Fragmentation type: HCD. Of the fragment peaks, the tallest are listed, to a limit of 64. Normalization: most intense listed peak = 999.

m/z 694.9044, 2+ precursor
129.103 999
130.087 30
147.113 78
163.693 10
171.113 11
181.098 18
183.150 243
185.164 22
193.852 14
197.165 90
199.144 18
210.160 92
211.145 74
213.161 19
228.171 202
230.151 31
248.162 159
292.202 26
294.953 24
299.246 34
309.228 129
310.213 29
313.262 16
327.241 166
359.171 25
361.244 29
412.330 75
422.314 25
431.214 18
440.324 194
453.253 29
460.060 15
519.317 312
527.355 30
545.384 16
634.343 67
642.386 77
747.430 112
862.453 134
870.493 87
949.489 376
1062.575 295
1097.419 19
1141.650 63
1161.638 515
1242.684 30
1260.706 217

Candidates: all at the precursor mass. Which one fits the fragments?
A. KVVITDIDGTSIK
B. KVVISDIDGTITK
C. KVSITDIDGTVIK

B
Matching b and y ions: 9 for A, 19 for B and 5 for C.

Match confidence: 0.99
What each peak is:
| m/z | ion |
|---|---|
| 129.10 | y1-18 |
| 1161.64 | y11 |
| 949.49 | y9 |
| 519.32 | y5 |
| 1062.58 | y10 |
| 1260.71 | y12 |
| 228.17 | b2 |
| 440.32 | b4 |
| 327.24 | b3 |
| 248.16 | y2 |
| 862.45 | y8 |
| 309.23 | b3-18 |
| 747.43 | y7 |
| 210.16 | b2-18 |
| 870.49 | b8 |
| 147.11 | y1 |
| 642.39 | b6 |
| 412.33 | a4 |
| 211.15 | b2-17 |
| 634.34 | y6 |
| 1141.65 | b11 |
| 299.25 | a3 |
| 230.15 | y2-18 |
| 130.09 | y1-17 |
| 1242.68 | b12 |
| 527.36 | b5 |
| 310.21 | b3-17 |
| 361.24 | y3 |
| 422.31 | b4-18 |
| 185.16 | VI-28 internal |
| 213.16 | VI internal |
| 199.14 | VV internal |